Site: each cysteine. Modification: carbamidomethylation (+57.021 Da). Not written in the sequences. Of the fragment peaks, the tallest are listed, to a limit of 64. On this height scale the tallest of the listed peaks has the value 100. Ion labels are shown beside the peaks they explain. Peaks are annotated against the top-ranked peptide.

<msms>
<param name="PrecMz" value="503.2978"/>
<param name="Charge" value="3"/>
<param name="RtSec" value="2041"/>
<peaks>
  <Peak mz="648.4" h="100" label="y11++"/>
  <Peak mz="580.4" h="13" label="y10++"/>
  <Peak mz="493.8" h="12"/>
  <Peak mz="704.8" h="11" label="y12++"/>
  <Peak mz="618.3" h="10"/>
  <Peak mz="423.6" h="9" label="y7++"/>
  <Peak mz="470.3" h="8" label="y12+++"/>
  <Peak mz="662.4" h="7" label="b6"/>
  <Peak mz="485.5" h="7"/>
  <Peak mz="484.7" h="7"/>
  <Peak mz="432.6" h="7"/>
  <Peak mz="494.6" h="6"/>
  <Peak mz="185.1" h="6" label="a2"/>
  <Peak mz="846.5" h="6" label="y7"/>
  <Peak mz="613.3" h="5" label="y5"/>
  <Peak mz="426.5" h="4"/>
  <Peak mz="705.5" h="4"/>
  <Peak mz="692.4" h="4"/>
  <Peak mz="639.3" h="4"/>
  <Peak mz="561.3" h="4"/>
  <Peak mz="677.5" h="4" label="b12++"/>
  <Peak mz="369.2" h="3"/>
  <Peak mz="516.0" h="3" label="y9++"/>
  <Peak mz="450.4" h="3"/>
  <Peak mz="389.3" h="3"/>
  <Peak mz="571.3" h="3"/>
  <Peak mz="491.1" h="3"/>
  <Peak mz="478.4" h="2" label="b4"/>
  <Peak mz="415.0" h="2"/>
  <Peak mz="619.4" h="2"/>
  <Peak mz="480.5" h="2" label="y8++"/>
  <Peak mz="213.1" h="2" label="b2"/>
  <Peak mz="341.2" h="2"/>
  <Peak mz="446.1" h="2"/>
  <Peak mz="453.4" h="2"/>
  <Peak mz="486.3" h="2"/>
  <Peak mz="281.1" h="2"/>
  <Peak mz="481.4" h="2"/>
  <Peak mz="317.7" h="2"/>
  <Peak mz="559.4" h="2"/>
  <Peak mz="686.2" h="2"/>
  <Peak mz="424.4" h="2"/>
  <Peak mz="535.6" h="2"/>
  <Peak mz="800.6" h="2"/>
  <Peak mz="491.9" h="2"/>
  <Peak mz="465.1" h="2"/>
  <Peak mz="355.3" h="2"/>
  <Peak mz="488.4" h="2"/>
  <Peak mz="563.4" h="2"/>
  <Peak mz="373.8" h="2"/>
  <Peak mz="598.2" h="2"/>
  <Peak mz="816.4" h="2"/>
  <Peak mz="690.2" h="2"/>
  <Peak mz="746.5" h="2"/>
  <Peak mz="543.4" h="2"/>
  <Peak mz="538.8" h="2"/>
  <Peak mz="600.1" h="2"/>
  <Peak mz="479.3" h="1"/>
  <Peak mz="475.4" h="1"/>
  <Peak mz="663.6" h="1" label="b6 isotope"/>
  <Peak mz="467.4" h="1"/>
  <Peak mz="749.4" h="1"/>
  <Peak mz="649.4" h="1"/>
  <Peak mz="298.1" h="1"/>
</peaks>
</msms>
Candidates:
  VIK[+8.0142]EALPK[+8.0142]EEAEK[+8.0142] (0.99)
Modifications: a heavy SILAC label on K3, a heavy SILAC label on K8 and a heavy SILAC label on K13
Precursor mass error: -0.3 ppm
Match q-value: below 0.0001
Protein: Large ribosomal subunit protein bL12 (rplL, A6QEJ2)
Protein's organism: Staphylococcus aureus
Precursor neutral mass: 1506.872 Da

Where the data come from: The sample is from Staphylococcus aureus subsp. aureus str. Newman. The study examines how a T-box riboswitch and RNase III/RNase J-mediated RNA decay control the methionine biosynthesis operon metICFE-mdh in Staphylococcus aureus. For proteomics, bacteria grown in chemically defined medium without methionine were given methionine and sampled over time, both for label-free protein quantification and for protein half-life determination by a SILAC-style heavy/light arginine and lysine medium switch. Digested with trypsin. The fragmentation method was CID. Expect fragment mass errors of up to 0.5 m/z.